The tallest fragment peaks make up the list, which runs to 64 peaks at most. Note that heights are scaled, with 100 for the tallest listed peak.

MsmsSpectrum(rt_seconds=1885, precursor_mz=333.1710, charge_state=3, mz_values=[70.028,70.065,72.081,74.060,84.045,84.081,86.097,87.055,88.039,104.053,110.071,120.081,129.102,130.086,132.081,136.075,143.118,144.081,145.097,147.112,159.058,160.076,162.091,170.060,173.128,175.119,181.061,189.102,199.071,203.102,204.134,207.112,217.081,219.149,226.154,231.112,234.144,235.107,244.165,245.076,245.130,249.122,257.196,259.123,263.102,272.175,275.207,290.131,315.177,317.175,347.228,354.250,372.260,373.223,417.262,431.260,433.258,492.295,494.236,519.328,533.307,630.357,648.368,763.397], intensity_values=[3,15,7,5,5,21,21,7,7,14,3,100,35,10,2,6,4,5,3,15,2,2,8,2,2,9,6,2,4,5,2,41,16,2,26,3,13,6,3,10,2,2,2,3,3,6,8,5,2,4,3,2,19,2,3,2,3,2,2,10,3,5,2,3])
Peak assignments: y1 +K at 147.11, y1²⁺ at 74.06, y2 +K at 275.21, y3 +P at 372.26, y4 +F at 519.33, y5 +E at 648.37, y6 +D at 763.40, b2 +SF at 235.11, y1-H2O at 129.10, y1-NH3 at 130.09, y2-H2O at 257.20, y3-H2O at 354.25, y5-H2O at 630.36, a2 at 207.11, internal DE-CO at 217.08, internal PK at 226.15, internal DE at 245.08, internal FP at 245.13, internal FD at 263.10, internal FPK at 373.22, imm(P) at 70.07, imm(E-H2O) at 84.05, imm(K-NH3) at 84.08, imm(D) at 88.04, imm(F) at 120.08
Candidate peptides:
- SFDEFPKK, 99%
Chemical formula: C47H68N10O14
Monoisotopic mass: 996.4916 Da
Share of listed intensity explained: 67%
Cleavages seen: 6 of 7
Protein match: Alpha-1,4 glucan phosphorylase (A0A3Q0KNL7)
Position in protein: 319-326
Residues whose order the peaks leave open: S1-F2

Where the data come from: Source species: Schistosoma mansoni. Sample details: material: male head; time: adult, 45 days after mouse infection; sex: male. Digestion: trypsin.